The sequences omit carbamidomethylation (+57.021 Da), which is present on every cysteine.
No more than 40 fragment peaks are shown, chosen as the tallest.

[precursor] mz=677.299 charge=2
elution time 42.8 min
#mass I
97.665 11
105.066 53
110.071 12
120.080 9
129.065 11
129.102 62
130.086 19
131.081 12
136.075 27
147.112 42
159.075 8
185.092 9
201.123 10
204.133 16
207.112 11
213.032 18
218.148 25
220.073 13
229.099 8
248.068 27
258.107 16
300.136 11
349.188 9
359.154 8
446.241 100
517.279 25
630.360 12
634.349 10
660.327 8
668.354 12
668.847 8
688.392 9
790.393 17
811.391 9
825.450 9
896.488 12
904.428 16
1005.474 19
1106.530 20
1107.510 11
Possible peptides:
1) SCTTNCLAPMAK, 0.99
Modified residues: only the fixed ones | Molecular formula: C53H92N16O19S3 | Share of listed intensity explained: 58% | Cleavages seen: 10 of 11 | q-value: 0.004
Assigned peaks: y1 (147.112) | y2 (218.148) | y3 (349.188) | y4 (446.241) | y5 (517.279) | y6 (630.360) | y7 (790.393) | y8 (904.428) | y9 (1005.474) | y10 (1106.530) | b2 (248.068) | y1-H2O (129.102) | y1-NH3 (130.086) | y2-NH3 (201.123) | a2 (220.073) | internal PM (229.099) | internal APM (300.136)

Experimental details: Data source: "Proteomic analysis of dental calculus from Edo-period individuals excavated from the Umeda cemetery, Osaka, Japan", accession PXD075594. Protease: trypsin. For these measurements the instrument was Q Exactive Plus and fragmentation was done by HCD.